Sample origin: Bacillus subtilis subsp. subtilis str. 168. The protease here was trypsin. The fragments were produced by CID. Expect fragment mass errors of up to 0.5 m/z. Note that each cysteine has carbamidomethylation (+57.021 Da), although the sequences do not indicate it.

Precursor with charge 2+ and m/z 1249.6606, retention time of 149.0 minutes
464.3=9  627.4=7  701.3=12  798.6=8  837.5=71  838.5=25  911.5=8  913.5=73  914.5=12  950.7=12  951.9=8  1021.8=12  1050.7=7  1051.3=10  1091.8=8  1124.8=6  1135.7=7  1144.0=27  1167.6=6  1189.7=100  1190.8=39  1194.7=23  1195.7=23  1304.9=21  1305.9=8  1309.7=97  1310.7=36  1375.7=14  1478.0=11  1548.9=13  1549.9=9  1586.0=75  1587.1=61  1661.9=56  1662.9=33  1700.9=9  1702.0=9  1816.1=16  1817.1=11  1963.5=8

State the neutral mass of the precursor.
Evaluating 2 × (m/z − 1.00728) gives 2497.307 Da.

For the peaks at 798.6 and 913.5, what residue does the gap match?
The match is aspartate (D): gap 114.9, residue mass 115.0.

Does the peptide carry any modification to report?
No.

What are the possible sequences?
IVWHFDDPLADPAAIPLYFVAK
How sure: almost certain, 99%
Other possibilities: none

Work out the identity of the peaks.
464.3 is y4, 627.4 is y5, 798.6 is b6, 837.5 is y7, 838.5 is y7 isotope, 913.5 is b7, 914.5 is b7 isotope, 950.7 is y8, 951.9 is y8 isotope, 1021.8 is y9, 1050.7 is y19++, 1091.8 is b19++, 1144.0 is y20++, 1189.7 is y11, 1190.8 is y11 isotope, 1194.7 is b10, 1304.9 is y12, 1305.9 is y12 isotope, 1309.7 is b11, 1310.7 is b11 isotope, 1375.7 is y13, 1478.0 is b13, 1548.9 is b14, 1549.9 is b14 isotope, 1586.0 is y15, 1587.1 is y15 isotope, 1661.9 is b15, 1662.9 is b15 isotope, 1700.9 is y16, 1702.0 is y16 isotope, 1816.1 is y17, 1817.1 is y17 isotope

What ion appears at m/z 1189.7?
The signal at m/z 1189.7 is annotated y11: the last 11 residues (PAAIPLYFVAK), charge 1+.